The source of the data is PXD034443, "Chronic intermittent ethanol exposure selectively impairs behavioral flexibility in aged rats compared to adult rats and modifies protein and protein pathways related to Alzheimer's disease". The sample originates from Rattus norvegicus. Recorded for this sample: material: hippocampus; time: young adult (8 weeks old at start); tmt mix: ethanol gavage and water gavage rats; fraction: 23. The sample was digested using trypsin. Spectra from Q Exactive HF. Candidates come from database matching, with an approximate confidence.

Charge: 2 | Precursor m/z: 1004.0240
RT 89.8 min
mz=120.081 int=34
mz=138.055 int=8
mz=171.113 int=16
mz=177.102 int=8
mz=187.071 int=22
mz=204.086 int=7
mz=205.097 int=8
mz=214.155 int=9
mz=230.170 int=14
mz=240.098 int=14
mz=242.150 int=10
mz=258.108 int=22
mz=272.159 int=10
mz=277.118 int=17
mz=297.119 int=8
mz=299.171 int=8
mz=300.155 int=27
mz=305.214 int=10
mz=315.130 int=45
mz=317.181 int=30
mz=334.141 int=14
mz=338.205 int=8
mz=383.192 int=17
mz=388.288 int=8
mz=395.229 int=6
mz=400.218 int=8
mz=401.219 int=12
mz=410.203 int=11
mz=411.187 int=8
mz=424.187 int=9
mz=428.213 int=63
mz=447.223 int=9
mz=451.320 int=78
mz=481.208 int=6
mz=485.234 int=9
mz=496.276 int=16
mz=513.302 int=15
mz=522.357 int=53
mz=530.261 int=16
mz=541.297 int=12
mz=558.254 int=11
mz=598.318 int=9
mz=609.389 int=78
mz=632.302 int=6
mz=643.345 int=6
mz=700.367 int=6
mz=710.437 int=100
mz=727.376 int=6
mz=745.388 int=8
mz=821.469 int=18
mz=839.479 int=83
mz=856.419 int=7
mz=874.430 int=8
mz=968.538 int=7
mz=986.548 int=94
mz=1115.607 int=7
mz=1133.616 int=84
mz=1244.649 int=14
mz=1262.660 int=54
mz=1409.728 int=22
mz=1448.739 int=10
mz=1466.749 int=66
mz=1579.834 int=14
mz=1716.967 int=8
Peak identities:
y1 +K[TMTpro]: 451.32
y2 +A: 522.36
y3 +S: 609.39
y4 +T: 710.44
y5 +E: 839.48
y6 +F: 986.55
y7 +F: 1133.62
y8 +E: 1262.66
y9 +F: 1409.73
y10 +G: 1466.75
y11 +L: 1579.83
b2 +LG: 171.11
b3 +E: 300.16
b4 +Q: 428.21
b5 +L: 541.30
b6 +G: 598.32
b7 +F: 745.39
b8 +E: 874.43
y5-H2O: 821.47
y6-H2O: 968.54
y7-H2O: 1115.61
y8-H2O: 1244.65
y10-H2O: 1448.74
b4-H2O: 410.20
b4-NH3: 411.19
b7-H2O: 727.38
b8-H2O: 856.42
a3: 272.16
a4: 400.22
a5: 513.30
internal GF-CO: 177.10
internal GE: 187.07
internal GF: 205.10
internal QL-CO: 214.16
internal EQ-H2O: 240.10
internal QL: 242.15
internal EQ: 258.11
internal FE: 277.12
internal GEQ-H2O: 297.12
internal QLG: 299.17
internal GEQ: 315.13
internal GFE: 334.14
internal FEF: 424.19
internal LGFE: 447.22
internal GFEF: 481.21
imm(F): 120.08
tag ion: 305.21
Rank 1: LGEQLGFEFFETSAK[TMTpro]
Assignment confidence: confident
Chemical formula: C87[13C]7H140N18[15N]2O28
Monoisotopic mass: 2006.0321 Da
Error: +0.6 ppm
Matched intensity: 87%
Bond coverage: 13 of 14
Source protein: Ras-related protein Rab-3C (Rab3c, P62824)
Measured neutral mass: 2006.033 Da